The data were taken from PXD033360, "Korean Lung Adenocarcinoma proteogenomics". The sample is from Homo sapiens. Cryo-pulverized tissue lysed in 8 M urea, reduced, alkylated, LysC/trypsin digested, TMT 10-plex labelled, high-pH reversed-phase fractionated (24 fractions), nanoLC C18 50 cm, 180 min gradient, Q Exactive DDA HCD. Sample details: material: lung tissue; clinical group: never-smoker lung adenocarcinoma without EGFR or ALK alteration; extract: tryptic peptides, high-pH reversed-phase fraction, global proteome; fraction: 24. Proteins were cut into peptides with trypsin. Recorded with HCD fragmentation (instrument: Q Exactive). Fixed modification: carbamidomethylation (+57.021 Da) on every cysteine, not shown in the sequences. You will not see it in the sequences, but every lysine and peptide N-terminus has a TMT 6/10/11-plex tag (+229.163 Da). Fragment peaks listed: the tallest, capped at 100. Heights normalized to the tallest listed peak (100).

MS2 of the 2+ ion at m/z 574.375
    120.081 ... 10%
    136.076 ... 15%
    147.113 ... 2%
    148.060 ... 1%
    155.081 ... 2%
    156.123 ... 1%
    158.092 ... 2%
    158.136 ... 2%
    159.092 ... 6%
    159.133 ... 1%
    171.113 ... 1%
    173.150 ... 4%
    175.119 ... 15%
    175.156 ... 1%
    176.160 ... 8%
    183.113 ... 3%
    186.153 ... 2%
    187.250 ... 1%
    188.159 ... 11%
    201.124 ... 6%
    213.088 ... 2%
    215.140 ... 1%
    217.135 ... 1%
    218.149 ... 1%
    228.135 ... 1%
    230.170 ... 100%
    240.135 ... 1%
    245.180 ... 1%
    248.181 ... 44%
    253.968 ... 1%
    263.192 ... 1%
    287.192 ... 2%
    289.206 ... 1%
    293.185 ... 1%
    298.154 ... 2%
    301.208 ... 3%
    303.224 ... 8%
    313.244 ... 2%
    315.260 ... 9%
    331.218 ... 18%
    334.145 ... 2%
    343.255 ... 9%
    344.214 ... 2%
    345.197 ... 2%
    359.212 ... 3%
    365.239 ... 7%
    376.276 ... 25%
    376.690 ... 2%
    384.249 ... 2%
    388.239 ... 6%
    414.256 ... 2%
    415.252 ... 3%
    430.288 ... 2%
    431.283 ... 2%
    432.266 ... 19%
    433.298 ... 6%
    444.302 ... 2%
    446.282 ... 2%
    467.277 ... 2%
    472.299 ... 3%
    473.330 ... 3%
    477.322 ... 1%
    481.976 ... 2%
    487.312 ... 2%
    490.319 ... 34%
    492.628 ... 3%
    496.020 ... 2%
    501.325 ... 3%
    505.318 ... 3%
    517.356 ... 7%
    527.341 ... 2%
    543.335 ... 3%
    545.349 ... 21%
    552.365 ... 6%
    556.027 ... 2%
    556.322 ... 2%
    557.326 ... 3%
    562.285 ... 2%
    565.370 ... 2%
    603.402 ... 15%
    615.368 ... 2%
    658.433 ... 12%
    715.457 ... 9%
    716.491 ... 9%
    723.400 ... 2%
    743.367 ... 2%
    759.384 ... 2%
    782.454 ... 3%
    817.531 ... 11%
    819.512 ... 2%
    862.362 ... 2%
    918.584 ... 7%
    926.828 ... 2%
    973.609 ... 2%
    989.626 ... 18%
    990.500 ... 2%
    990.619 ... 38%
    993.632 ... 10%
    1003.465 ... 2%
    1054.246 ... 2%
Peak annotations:
cleaved tag	230.17
y3	490.32
y1	376.28
b3	545.35
b2	432.27
b1	331.22
y4	603.40
b4	658.43
y6	817.53
b5	715.46
y5	716.49
a1	303.22
a3	517.36
y2	433.30
p-H2O^2	565.37
b3-H2O	527.34
b2-H2O	414.26
int LGG	228.14
Putative peptide: TTLLGGK, firm
Modified residues: only the fixed ones; Formula: C46[13C]8H96N10[15N]2O14; Calculated mass: 1146.7378 Da; Share of listed intensity explained: 46%; Bond coverage: 6 of 6; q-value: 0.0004; Source protein: Leukocyte receptor cluster member 9 (LENG9, Q96B70); Protein positions: 272-278; Taxon: Homo sapiens